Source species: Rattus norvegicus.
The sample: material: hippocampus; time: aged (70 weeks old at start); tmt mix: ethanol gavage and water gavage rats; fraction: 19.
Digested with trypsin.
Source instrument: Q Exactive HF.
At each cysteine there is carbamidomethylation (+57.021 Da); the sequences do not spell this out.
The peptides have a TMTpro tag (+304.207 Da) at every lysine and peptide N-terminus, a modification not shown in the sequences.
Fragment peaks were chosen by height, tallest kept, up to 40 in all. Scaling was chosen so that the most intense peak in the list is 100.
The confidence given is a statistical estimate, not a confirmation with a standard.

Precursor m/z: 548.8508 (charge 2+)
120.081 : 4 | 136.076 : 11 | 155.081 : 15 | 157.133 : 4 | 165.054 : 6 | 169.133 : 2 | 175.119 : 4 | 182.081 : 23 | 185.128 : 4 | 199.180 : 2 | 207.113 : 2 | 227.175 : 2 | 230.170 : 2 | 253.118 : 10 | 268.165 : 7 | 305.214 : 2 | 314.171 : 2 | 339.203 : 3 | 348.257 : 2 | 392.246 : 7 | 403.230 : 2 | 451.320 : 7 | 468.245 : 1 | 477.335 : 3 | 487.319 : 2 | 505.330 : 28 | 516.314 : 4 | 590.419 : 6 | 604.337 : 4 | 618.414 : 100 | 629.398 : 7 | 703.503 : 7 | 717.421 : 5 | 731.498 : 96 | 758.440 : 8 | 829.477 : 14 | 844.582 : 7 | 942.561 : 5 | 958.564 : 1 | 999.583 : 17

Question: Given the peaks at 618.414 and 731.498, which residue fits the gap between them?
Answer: They sit 113.084 apart, and that matches leucine or isoleucine (L/I) (residue mass 113.084).

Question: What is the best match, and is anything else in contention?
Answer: SLLLLAY, almost certain

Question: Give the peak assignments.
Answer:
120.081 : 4 unknown | 136.076 : 11 Y immonium | 155.081 : 15 unknown | 157.133 : 4 int LA-CO | 165.054 : 6 unknown | 169.133 : 2 unknown | 175.119 : 4 unknown | 182.081 : 23 y1 | 185.128 : 4 int LA | 199.180 : 2 int LL-CO | 207.113 : 2 unknown | 227.175 : 2 int LL | 230.170 : 2 unknown | 253.118 : 10 y2 | 268.165 : 7 unknown | 305.214 : 2 tag ion | 314.171 : 2 unknown | 339.203 : 3 unknown | 348.257 : 2 unknown | 392.246 : 7 b1 | 403.230 : 2 unknown | 451.320 : 7 unknown | 468.245 : 1 unknown | 477.335 : 3 a2 | 487.319 : 2 b2-H2O | 505.330 : 28 b2 | 516.314 : 4 unknown | 590.419 : 6 a3 | 604.337 : 4 unknown | 618.414 : 100 b3 | 629.398 : 7 unknown | 703.503 : 7 a4 | 717.421 : 5 unknown | 731.498 : 96 b4 | 758.440 : 8 unknown | 829.477 : 14 unknown | 844.582 : 7 b5 | 942.561 : 5 unknown | 958.564 : 1 unknown | 999.583 : 17 unknown

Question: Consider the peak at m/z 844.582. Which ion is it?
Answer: You are looking at b5 at m/z 844.582, which corresponds to the first 5 residues (SLLLL), charge 1+.